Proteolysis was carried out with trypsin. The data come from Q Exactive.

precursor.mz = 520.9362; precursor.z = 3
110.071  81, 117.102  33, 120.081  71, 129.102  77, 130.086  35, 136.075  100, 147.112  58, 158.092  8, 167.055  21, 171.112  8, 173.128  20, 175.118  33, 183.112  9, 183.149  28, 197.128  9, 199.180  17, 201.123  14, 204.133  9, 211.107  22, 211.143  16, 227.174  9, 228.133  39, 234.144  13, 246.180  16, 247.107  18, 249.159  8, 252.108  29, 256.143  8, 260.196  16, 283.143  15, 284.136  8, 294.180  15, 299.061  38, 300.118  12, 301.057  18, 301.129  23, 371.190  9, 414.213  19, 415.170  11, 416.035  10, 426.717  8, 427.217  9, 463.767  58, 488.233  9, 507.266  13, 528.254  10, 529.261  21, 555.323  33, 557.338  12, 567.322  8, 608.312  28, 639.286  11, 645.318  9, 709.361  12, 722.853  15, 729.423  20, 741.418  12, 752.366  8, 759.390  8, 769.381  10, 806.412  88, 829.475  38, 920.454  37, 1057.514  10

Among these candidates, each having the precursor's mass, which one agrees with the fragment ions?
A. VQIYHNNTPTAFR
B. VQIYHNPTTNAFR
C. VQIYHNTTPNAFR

B - VQIYHNPTTNAFR.

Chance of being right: 0.99
Explained peaks: imm. Y = 136.08, y7 = 806.41, imm. H = 110.07, imm. F = 120.08, b2 = 228.13, y8 = 920.45, y1 = 175.12, y5 = 608.31, b2-NH3 = 211.11, y9 2+ = 529.26, int IYH = 414.21, y12-NH3 2+ = 722.85, y4 = 507.27, y6 = 709.36, int YHN = 415.17, y9 = 1057.51, int IYHN = 528.25, b7 2+ iso1 = 427.22, b7 2+ = 426.72, y1-NH3 = 158.09